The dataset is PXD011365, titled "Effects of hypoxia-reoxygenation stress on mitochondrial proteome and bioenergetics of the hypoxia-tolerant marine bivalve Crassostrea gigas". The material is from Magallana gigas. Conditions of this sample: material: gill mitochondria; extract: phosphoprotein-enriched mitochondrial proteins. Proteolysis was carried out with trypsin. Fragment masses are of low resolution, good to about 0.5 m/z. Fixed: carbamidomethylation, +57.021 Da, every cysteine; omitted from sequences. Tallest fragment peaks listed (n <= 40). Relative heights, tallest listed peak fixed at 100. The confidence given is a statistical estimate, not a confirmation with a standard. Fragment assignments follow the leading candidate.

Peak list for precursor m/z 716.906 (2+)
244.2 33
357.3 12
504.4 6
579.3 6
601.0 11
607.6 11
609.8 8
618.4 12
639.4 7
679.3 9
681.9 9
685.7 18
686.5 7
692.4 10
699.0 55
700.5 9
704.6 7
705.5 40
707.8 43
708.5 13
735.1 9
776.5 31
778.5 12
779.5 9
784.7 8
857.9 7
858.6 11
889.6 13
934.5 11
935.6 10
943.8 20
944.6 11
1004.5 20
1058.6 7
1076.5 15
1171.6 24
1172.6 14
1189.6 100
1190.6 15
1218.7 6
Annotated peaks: 244.2 (y2 +PK), 357.3 (y3 +I), 504.4 (y4 +F), 618.4 (y5 +N), 705.5 (y6 +S), 776.5 (y7 +A), 889.6 (y8 +L), 1004.5 (y9 +D), 1218.7 (y11 +TL), 609.8 (y11²⁺), 1076.5 (b10), 1189.6 (b11 +I), 601.0 (y11-H2O²⁺), 639.4 (b6-H2O), 1058.6 (b10-H2O), 1171.6 (b11-H2O), 707.8 (parent-H2O²⁺), 1172.6 (b11-H2O isotope), 1190.6 (b11 isotope)
Call: LTTLDLASNFIPK - near certain
PTMs: none | Theoretical neutral mass: 1431.7973 Da | Bond coverage: 9 of 12 | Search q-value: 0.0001